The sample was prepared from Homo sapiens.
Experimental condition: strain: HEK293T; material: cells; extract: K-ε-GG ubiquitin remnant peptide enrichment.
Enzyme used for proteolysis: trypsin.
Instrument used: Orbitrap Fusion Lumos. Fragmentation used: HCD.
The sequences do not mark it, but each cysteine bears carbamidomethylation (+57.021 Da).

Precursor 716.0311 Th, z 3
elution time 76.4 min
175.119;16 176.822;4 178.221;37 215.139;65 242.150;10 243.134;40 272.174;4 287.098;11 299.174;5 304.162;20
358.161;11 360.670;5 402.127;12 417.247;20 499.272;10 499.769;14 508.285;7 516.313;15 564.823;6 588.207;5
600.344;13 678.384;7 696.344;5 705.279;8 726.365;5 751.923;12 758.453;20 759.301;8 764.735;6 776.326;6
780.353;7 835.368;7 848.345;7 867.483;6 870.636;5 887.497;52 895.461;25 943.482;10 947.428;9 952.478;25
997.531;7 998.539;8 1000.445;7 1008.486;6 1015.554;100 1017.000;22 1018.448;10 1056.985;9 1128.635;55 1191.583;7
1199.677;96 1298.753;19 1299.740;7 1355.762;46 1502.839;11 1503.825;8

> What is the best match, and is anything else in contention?
IEDGNDFGVAIQEK(gg)VLER (prob. 0.99)

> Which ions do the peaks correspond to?
1015.554 (y7), 1199.677 (y9), 215.139 (a2), 1128.635 (y8), 887.497 (y6), 1355.762 (y11), 243.134 (b2), 952.478 (y16(2+)), 1017.000 (y17(2+)), 758.453 (y5), 417.247 (y3), 304.162 (y2), 1298.753 (y10), 175.119 (y1), 516.313 (y4), 499.769 (y7-NH3(2+)), 600.344 (y9(2+)), 402.127 (int DGND), 751.923 (y12(2+)), 1502.839 (y12), 358.161 (b3), 287.098 (int DGN), 499.272 (y7-H2O(2+)), 1018.448 (b10), 242.150 (int IQ), 943.482 (y16-H2O(2+)), 998.539 (y7-NH3), 848.345 (b8), 508.285 (y7(2+)), 678.384 (y11(2+)), 1000.445 (b10-H2O), 997.531 (y7-H2O), 564.823 (y8(2+)), 1008.486 (y17-NH3(2+))

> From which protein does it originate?
Proteasome activator complex subunit 2 (PSME2, Q9UL46), residues 132 to 149.

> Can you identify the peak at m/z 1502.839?
For m/z 1502.839, the assignment is y12: the last 12 residues (FGVAIQEKVLER), charge 1+.